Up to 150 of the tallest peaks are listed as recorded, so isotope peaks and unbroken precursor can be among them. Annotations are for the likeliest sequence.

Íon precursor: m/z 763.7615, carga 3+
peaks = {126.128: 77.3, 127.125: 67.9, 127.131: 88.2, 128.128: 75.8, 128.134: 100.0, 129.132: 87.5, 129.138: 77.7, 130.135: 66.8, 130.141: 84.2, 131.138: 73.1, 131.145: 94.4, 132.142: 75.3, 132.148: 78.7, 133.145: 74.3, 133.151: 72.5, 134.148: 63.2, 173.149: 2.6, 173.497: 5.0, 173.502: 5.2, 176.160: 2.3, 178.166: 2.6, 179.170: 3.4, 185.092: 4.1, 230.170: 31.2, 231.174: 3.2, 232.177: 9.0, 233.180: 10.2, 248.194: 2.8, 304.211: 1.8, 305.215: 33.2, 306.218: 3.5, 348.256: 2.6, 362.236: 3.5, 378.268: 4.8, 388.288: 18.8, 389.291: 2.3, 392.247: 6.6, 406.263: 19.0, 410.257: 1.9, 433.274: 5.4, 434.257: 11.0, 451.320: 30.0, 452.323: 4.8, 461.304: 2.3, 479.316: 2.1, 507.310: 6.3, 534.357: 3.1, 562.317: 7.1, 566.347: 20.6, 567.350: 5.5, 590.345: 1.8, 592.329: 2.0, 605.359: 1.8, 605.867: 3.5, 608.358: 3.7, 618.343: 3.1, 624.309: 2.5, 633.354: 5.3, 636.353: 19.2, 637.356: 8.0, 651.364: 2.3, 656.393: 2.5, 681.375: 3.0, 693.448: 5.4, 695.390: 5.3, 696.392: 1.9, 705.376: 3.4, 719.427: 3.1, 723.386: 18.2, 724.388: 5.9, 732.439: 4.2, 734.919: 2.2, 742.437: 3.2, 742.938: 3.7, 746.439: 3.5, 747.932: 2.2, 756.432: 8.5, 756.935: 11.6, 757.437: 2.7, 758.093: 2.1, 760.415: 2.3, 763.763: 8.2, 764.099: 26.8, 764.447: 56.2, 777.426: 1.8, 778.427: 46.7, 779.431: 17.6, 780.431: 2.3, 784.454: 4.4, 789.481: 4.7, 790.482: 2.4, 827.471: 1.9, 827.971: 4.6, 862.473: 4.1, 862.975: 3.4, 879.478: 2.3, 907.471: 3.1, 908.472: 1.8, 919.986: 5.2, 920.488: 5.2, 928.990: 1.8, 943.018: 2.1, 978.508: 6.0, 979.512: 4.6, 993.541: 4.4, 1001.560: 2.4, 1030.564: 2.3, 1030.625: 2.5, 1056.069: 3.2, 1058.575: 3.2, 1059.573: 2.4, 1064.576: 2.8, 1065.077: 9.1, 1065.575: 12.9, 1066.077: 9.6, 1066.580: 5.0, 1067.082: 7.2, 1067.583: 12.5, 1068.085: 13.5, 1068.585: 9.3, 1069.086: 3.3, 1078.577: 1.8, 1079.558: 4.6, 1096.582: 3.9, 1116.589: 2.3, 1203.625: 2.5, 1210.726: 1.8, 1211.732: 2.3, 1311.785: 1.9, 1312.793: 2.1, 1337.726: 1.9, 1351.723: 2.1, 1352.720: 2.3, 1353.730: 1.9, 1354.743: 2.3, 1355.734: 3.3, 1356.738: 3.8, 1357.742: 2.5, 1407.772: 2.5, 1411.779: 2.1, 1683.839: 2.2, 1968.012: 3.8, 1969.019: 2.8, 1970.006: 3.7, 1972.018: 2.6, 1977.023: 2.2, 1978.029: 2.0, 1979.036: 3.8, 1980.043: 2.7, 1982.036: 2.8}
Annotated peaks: 451.320 y(1); 566.347 y(2); 681.375 y(3); 778.427 y(4); 1210.726 y(5); 605.867 y(5)++; 1311.785 y(6); 656.393 y(6)++; 827.471 y(10)++; 406.263 b(1); 507.310 b(2); 636.353 b(3); 723.386 b(4); 907.471 b(6); 978.508 b(7); 1079.558 b(8); 756.432 b(9)++; 862.473 b(11)++; 919.986 b(12)++; 760.415 y(4)-H2O; 618.343 b(3)-H2O; 705.376 b(4)-H2O; 378.268 a(1); 479.316 a(2); 608.358 a(3); 695.390 a(4); 879.478 a(6); 758.093 prec-NH3+++; 763.763 prec+++; 746.439 internal TK(+304.21)PD; 789.481 internal PSATK(+304.21); 305.215 whole tag; 126.128 tag reporter; 127.125 tag reporter; 127.131 tag reporter; 128.128 tag reporter; 128.134 tag reporter; 129.132 tag reporter; 129.138 tag reporter; 130.135 tag reporter; 130.141 tag reporter; 131.138 tag reporter; 131.145 tag reporter; 132.142 tag reporter; 132.148 tag reporter; 133.145 tag reporter; 133.151 tag reporter; 134.148 tag reporter; 306.218 whole tag 13C; 452.323 y(1) 13C; 567.350 y(2) 13C; 637.356 b(3) 13C; 696.392 a(4) 13C; 724.388 b(4) 13C; 756.935 b(9)++ 13C; 757.437 b(9)++ 13C2; 779.431 y(4) 13C; 780.431 y(4) 13C2; 790.482 internal PSATK(+304.21) 13C; 862.975 b(11)++ 13C; 908.472 b(6) 13C; 920.488 b(12)++ 13C; 979.512 b(7) 13C; 1211.732 y(5) 13C; 1312.793 y(6) 13C
Possible identities:
  (+304.21)-TTESPSATK(+304.21)PDDK(+304.21) [near certain, 99%]
Modifications: a TMTpro tag on the N-terminus, a TMTpro tag on K9 and a TMTpro tag on K13; Chemical formula: C80[13C]21H168N18[15N]6O34; Mass error: -2.4 ppm; Matched intensity: 78%; Backbone bonds with an ion: 11 of 12; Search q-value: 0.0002; From protein: Microtubule-associated protein 6 (Map6, Q63560); Protein's organism: Rattus norvegicus; Order not shown by the fragments: P5-S6

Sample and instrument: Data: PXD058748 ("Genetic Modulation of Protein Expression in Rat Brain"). The sample under study is from Rattus norvegicus. The sample: material: whole brain. The proteins underwent trypsin digestion. MS2 spectra: HCD, acquired on Orbitrap Fusion.